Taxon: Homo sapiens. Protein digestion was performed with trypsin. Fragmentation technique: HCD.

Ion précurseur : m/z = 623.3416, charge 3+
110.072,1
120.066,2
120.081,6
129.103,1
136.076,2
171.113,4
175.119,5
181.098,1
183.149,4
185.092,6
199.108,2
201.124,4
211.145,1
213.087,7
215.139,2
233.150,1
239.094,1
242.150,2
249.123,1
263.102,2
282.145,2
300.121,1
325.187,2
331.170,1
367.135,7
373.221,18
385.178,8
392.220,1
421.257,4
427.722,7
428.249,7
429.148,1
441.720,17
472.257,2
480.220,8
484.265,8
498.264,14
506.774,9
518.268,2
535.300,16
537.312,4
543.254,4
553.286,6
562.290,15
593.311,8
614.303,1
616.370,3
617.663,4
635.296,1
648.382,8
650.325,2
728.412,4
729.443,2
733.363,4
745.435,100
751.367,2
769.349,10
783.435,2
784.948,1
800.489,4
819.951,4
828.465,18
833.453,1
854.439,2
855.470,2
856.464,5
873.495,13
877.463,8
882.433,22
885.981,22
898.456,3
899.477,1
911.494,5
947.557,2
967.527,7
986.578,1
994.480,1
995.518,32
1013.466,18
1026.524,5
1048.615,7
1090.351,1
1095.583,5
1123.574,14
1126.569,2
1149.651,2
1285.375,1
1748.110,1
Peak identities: imm F = 120.081 | y1 = 175.119 | internal PL-28 = 183.149 | a2 = 185.092 | internal PL = 211.145 | b2 = 213.087 | internal LQ = 242.150 | b3 = 300.121 | internal PLN = 325.187 | internal SSR = 331.170 | y6^2 = 373.221 | b7^2 = 385.178 | y3 = 421.257 | b8^2 = 441.720 | internal PLNF = 472.257 | b9^2 = 498.264 | y4-17 = 518.268 | y4 = 535.300 | b5 = 543.254 | b10-18^2 = 553.286 | b10^2 = 562.290 | parent-17^3 = 617.663 | y5 = 648.382 | y6-17 = 728.412 | y6 = 745.435 | b7 = 769.349 | y13^2 = 784.948 | y14-17^2 = 819.951 | y14^2 = 828.465 | a8 = 854.439 | y7-17 = 856.464 | y7 = 873.495 | y15-17^2 = 877.463 | b8 = 882.433 | y15^2 = 885.981 | a9 = 967.527 | y8 = 986.578 | b9 = 995.518 | a10 = 1095.583 | b10 = 1123.574
Call: PDSSRPELLQPLNFVR
Est. probability: 99%
Elemental formula: C83H134N24O25 | Precursor mass error: +4.2 ppm | Share of listed intensity explained: 72% | Protein match: Glycosyltransferase 8 domain-containing protein 2 (GLT8D2, Q9H1C3) | Location: 124-139